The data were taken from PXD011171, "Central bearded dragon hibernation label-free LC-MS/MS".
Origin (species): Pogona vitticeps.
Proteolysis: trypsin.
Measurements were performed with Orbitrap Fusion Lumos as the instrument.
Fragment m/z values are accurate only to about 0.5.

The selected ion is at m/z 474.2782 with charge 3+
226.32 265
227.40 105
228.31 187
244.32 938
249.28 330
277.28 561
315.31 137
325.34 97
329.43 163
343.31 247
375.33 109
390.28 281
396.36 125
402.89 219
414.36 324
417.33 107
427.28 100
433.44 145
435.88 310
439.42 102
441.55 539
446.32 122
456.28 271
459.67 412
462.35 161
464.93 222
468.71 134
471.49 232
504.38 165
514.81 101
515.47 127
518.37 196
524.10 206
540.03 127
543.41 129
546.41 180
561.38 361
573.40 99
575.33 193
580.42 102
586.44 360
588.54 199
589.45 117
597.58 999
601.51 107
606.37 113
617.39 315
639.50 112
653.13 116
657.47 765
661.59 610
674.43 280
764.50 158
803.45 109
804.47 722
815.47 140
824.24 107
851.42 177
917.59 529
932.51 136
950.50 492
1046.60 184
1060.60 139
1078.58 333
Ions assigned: y2 = 244.32; y3 = 343.31; y4 = 471.49; y5 = 586.44; y6 = 657.47; y6++ = 329.43; y7 = 804.47; y7++ = 402.89; y8 = 917.59; y8++ = 459.67; y9 = 1046.60; y9++ = 524.10; y10++ = 597.58; y11++ = 661.59; y11+++ = 441.55; b2 = 228.31; b3 = 375.33; b4 = 504.38; b5 = 617.39; b6 = 764.50; b8 = 950.50; b9 = 1078.58; b9++ = 540.03; b8-H2O = 932.51; b9-H2O = 1060.60; b10-H2O++ = 580.42
Assignment: VKFELFADKVPK
Posterior probability: 99%
Mods: none | Formula: C69H109N15O17 | Theoretical neutral mass: 1419.8126 Da | Share of listed intensity explained: 58% | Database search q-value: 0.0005 | Order not shown by the fragments: P11-K12